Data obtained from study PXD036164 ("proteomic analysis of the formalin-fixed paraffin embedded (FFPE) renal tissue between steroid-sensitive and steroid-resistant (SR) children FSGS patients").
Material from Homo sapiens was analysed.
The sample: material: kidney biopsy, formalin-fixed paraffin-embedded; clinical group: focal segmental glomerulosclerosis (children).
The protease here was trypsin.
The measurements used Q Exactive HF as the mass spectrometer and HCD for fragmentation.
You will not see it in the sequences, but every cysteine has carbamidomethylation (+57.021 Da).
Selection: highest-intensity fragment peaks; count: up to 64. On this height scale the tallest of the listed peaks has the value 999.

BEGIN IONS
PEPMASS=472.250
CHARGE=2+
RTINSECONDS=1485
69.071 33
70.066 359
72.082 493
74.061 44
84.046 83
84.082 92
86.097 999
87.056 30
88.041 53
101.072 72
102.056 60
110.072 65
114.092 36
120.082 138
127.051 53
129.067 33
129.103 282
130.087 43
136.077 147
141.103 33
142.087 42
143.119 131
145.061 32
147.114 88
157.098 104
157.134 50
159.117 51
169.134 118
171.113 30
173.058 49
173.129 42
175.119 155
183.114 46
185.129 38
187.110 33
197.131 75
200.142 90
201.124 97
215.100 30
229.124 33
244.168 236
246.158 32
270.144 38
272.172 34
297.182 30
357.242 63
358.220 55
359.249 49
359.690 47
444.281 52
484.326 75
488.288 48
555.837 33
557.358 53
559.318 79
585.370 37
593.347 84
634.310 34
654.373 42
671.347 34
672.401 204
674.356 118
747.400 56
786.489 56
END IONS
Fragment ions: 175.119 [y(1) +R], 246.158 [y(2) +A], 359.249 [y(3) +I], 488.288 [y(4) +E], 559.318 [y(5) +A], 674.356 [y(6) +D], 142.087 [b(1) +(fo)-L], 270.144 [b(2) +Q], 114.092 [a(1)], 84.046 [immonium E-H2O], 86.097 [immonium L/I], 88.041 [immonium D], 101.072 [immonium Q], 102.056 [immonium E]
Likeliest peptide: (fo)-LQDAEIAR - moderate, 75%